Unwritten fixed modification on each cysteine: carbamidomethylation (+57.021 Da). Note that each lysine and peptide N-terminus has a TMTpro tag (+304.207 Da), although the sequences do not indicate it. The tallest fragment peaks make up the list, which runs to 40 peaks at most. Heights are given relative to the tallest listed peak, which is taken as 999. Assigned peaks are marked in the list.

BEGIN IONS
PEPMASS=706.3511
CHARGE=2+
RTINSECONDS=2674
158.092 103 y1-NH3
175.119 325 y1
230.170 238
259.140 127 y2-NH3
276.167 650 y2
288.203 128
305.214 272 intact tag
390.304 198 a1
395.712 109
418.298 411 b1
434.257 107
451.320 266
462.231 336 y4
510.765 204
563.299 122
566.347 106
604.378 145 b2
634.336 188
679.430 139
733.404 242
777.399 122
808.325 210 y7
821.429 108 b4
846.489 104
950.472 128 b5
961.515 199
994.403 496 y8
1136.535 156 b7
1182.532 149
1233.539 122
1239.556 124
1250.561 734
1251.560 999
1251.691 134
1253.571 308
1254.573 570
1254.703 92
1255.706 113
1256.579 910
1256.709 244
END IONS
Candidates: {"LWGCEGETR": "very high, 99%"}
Molecular formula: C54[13C]7H95N15[15N]2O19S
Intensity explained: 35%
Species: Mus musculus
Precursor neutral mass: 1410.688 Da
Residues whose order the peaks leave open: G3-C4, G6-E7
Further peaks fit a co-eluting peptide: EEAVIDK/2 at m/z 706.42, with y1 451.320, b2 563.299, y2 566.347, b3 634.336, y3 679.430, b4 733.404, b5 846.489, b6 961.515

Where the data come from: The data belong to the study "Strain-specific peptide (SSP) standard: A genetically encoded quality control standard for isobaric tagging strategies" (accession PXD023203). The sample under study is from Mus musculus. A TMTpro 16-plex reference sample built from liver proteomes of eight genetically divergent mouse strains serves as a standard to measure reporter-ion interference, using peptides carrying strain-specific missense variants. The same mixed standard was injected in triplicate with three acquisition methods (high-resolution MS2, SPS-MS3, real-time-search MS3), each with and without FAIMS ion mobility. Sample details: material: liver; mixed channels: liver from 8 mouse strains (129S1/SvImJ, A/J, C57BL/6J, CAST/EiJ, NOD/ShiLtJ, NZO/HlLtJ, PWK/PhJ, WSB/EiJ). enzyme=trypsin. Instrument = Orbitrap Eclipse; fragmentation = HCD.